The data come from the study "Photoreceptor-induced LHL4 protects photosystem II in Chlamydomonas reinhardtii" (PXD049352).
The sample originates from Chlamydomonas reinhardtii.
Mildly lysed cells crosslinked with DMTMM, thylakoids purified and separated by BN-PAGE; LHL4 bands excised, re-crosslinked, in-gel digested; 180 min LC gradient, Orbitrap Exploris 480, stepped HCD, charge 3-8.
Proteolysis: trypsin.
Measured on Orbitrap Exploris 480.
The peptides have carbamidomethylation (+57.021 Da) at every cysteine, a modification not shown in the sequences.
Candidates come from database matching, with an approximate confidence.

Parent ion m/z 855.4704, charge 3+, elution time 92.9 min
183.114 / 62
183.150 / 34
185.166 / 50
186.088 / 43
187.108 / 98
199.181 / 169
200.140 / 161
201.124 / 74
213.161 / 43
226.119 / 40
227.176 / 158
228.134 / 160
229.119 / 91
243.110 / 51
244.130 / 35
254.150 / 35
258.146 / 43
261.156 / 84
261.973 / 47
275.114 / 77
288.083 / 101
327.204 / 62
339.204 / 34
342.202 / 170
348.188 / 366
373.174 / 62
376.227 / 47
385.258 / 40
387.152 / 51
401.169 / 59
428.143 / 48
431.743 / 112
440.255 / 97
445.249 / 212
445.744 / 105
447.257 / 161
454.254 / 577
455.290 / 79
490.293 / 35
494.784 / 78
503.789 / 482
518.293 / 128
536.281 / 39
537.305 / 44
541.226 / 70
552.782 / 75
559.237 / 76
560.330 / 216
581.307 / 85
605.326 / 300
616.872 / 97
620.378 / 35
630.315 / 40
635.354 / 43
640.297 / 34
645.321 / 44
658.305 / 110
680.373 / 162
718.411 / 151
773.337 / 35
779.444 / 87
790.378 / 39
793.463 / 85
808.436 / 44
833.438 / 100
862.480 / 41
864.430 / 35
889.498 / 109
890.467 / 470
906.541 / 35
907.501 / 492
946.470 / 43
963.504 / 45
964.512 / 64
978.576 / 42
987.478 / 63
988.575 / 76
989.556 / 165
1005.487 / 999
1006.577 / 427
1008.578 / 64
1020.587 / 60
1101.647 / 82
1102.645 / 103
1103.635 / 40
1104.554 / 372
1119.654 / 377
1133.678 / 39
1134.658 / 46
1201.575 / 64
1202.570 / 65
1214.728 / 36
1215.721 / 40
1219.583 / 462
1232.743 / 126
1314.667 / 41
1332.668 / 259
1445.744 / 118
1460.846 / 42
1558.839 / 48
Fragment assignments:
ion	m/z
internal IS-H2O	183.114
internal VL-CO	185.166
internal GQ	186.088
internal VS	187.108
internal LL-CO	199.181
a2	200.140
internal IS	201.124
internal VL	213.161
internal LL	227.176
b2	228.134
internal VE	229.119
internal GGQ	243.110
y2-NH3	244.130
internal SAV	258.146
y2	261.156
b3	327.204
internal LLD	342.202
y3	348.188
internal GDIS	373.174
y4	447.257
b9-H2O^2+	454.254
internal LLLD	455.290
b10-H2O^2+	503.789
y5	518.293
b5-H2O	537.305
b11-H2O^2+	560.330
y6	605.326
b12-H2O^2+	616.872
y7	718.411
y8	833.438
y9	890.467
b9-H2O	907.501
y10	987.478
b10-H2O	1006.577
b11-H2O	1119.654
y12	1201.575
y12 13C	1202.570
b12-H2O	1232.743
y13	1314.667
b14-H2O	1460.846
Assignment: QVVEVGGQKVLLLDVN[Ammonia-loss]GDISAVSNK [75%]